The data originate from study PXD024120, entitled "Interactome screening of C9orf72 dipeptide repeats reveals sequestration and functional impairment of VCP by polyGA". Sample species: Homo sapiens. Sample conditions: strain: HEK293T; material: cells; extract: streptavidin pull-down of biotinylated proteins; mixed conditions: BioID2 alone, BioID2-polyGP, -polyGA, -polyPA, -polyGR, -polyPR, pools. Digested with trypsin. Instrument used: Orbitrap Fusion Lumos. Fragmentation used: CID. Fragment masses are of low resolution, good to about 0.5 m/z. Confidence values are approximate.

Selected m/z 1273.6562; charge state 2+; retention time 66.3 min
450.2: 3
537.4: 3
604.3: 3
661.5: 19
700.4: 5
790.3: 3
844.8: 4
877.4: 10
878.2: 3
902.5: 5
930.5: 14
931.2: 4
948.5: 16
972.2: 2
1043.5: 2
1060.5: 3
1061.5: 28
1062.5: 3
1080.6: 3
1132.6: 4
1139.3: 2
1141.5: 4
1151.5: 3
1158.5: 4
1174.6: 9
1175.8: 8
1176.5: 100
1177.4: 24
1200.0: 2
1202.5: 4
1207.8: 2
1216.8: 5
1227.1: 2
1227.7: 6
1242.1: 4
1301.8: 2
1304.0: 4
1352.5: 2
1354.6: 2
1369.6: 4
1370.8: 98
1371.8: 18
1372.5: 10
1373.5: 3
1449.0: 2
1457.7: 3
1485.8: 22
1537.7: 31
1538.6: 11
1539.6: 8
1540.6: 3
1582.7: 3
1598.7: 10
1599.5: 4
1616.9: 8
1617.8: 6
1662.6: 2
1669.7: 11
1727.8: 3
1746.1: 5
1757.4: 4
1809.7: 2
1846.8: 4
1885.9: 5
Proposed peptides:
- [TMT6plex]-YGSYTEMDPVIIASEGVEK[TMT6plex], probability 0.99
Mods: a TMT 6/10/11-plex tag on the N-terminus and a TMT 6/10/11-plex tag on K19 | Calculated monoisotopic mass: 2545.3028 Da | Explained intensity: 75% | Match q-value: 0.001 | Taxon: Homo sapiens | Termini: one end was not made by the enzyme | Order not fixed by the main ion series: Y1-G2, T5-E6, P9-V10, V17-K19
Fragment matches: b(8) (1176.5), y(11) (1370.8), b(7) or y(8) (1061.5), b(8) 13C (1177.4), y(12) (1485.8), y(4) (661.5), y(11) 13C (1371.8), y(7) (948.5), b(6) or y(7)-H2O (930.5), b(13) (1669.7), b(12) (1598.7), b(10) (1372.5), y(6) (877.4), y(9) (1174.6), y(13) (1616.9), y(9) 13C (1175.8), y(13) 13C (1617.8), b(4) (700.4), b(15) (1885.9), a(6) (902.5), b(8)-H2O (1158.5), y(5) (790.3), b(3) (537.4), b(2) (450.2), y(14)-H2O (1727.8), b(10) 13C (1373.5), y(3) (604.3), a(11) (1457.7), b(10)-H2O (1354.6)